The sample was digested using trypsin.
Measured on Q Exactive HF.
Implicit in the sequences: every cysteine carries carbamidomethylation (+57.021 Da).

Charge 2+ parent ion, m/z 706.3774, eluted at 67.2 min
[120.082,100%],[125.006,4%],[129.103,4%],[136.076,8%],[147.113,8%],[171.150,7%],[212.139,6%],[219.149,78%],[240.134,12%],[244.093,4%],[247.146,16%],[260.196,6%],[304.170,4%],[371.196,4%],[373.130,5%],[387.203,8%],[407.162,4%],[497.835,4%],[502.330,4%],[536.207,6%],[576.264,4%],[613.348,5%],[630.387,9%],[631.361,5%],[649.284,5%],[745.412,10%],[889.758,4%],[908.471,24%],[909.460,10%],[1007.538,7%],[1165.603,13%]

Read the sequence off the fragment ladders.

The precursor m/z of 706.3774 at charge 2+ translates to a neutral mass of 1410.740 Da.

y series read C-terminus first; origin at water plus a proton (19.018):
y1 147.113: +128.095 = K
y2 260.196: +113.083 = L/I
y4 502.330: +242.134 = maybe E + L/I, or K + N; order not shown
y5 630.387: +128.057 = Q
y6 745.412: +115.025 = D
y7 908.471: +163.059 = Y
y8 1007.538: +99.067 = V
y10 1165.603: +158.065 = maybe A + S, or G + T; order not shown
What remains between the final y ion and the whole peptide (MH+)? 246.14 = maybe F + V; order not shown

From a start of one proton (1.007), the b ions read from the N-terminal end:
b2 247.146: +246.139 = maybe F + V; order not shown
b3 304.170: +57.024 = G

Across the two ladders, b 304.170 to the complement of y 1007.538: 101.05 = T

Reading, N- to C-terminus: <gap 246.139>GTVYDQ<gap 242.134>LK (unresolved stretches are given as masses). Mass does not tell L from I, so L stands for either.

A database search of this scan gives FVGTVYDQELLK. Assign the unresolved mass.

246.139: FV, 246.137 by calculation
242.134: EL, 242.127 by calculation
The peptide's calculated mass is 1410.739 Da.

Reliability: 0.99
Peaks accounted for:
- imm F, 120.082
- a2, 219.149
- y7, 908.471
- b2, 247.146
- y10, 1165.603
- y6, 745.412
- y5, 630.387
- b4-H2O, 387.203
- y1, 147.113
- imm Y, 136.076
- y8, 1007.538
- y2, 260.196
- y5-NH3, 613.348
- internal DQ, 244.093
- y1-H2O, 129.103
- y4, 502.330
- b3, 304.170
- internal QEL, 371.196